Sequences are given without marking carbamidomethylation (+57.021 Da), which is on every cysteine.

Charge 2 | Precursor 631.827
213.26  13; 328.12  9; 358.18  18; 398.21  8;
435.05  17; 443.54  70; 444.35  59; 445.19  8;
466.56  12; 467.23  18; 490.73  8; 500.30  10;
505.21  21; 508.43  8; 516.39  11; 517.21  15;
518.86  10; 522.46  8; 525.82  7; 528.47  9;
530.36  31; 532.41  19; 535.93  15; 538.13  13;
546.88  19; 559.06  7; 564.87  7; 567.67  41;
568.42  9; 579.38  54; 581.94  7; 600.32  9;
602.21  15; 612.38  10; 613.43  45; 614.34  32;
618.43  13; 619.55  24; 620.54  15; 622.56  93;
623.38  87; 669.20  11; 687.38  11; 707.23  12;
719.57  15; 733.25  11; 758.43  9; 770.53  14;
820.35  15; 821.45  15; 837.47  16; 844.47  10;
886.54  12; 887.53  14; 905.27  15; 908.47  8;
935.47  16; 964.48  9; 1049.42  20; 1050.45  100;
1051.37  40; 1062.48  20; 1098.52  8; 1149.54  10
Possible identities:
1) IVN[Deamidated]DTTLSVDGK - almost certain
Share of listed intensity explained: 28%; Bond coverage: 6 of 11; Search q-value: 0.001; Precursor neutral mass: 1261.639 Da
Peak annotations: 213.26 (b2) | 328.12 (b3) | 505.21 (y5) | 525.82 (y10^2) | 600.32 (y6-18) | 618.43 (y6) | 622.56 (p-18^2) | 758.43 (b7) | 820.35 (y8) | 935.47 (y9) | 1050.45 (y10) | 1051.37 (y10+i) | 1098.52 (b11-18) | 1149.54 (y11)

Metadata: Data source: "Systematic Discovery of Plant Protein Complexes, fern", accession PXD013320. Organism of origin: Ceratopteris richardii. Experimental condition: run type: fraction series; material: frond extract; extract: native extract, size exclusion chromatography. The sample was digested using trypsin. Measured on Orbitrap Fusion. Low-resolution MS/MS; allow 0.5 m/z on fragment masses.